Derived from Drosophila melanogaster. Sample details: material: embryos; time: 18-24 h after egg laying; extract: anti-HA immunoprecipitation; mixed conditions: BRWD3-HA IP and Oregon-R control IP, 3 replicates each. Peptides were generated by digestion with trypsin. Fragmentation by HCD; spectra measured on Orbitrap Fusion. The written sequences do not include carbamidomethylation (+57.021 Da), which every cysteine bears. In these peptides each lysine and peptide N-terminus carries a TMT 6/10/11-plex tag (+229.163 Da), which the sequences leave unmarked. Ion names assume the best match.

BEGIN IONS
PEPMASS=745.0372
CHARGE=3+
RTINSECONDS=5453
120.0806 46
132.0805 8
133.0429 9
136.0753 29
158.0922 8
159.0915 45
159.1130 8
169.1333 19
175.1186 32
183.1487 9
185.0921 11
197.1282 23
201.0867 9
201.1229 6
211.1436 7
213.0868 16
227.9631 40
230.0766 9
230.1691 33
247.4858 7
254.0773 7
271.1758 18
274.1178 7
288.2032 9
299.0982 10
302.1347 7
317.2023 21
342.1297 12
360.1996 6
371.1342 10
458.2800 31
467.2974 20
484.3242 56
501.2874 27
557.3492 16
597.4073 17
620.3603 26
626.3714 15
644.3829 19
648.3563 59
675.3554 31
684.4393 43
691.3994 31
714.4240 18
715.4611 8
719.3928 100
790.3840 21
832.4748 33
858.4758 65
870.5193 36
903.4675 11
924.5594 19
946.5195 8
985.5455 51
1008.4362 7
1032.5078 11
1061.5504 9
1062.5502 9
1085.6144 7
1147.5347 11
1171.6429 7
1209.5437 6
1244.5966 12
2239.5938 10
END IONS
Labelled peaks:
| m/z | ion |
|---|---|
| 175.1186 | y1 |
| 675.3554 | y5 |
| 790.3840 | y6 |
| 903.4675 | y7 |
| 1032.5078 | y8 |
| 1147.5347 | y9 |
| 1244.5966 | y10 |
| 458.2800 | b2 |
| 557.3492 | b3 |
| 644.3829 | b4 |
| 858.4758 | b6 |
| 158.0922 | y1-NH3 |
| 626.3714 | b4-H2O |
| 302.1347 | int(DVS) |
| 342.1297 | int(PDE) |
| 159.0915 | imm W |
| 230.1691 | tag ion |
Interpretation: LDVSVDMPDELDLSNWR
Estimated probability: 99%
PTMs: only the fixed ones
Elemental formula: C94[13C]4H154N23[15N]O33S
Theoretical neutral mass: 2232.0935 Da
Intensity explained: 29%
Backbone bonds with an ion: 11 of 16
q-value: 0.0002
Taxon: Drosophila melanogaster
Precursor neutral mass: 2232.090 Da
Residues whose order the peaks leave open: L1-D2, V5-D6, L13-W16